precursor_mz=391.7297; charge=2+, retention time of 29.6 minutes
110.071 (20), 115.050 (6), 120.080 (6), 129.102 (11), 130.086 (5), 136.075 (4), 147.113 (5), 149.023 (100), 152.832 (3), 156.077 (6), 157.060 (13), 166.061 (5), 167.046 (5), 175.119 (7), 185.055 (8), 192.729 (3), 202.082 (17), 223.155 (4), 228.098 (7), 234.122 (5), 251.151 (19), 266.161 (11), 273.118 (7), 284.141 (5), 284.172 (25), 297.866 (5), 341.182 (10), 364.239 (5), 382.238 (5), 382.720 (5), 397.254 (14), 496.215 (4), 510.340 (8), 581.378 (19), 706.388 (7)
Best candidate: SNAILHK
Confidence: 99%
Modified residues: none
Theoretical neutral mass: 781.4446 Da
Precursor mass error: +0.3 ppm
Explained intensity: 40%
Backbone bonds with an ion: 5 of 6
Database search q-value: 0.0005
Order not fixed by the main ion series: S1-N2
Interpreted peaks: 110.071: Imm-H, 129.102: y1-H2O, 130.086: y1-NH3, 147.113: y1, 185.055: b2-NH3, 202.082: b2, 266.161: y2-H2O, 273.118: b3, 284.172: y2, 382.720: precursor-H2O^2+, 397.254: y3, 510.340: y4, 581.378: y5

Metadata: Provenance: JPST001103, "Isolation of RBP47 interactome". Sample source (organism): Arabidopsis thaliana. Sample conditions: material: leaf; extract: anti-GFP immunoprecipitate, on-bead tryptic digest. Enzymatic digestion was performed using trypsin. Instrument = LTQ Orbitrap.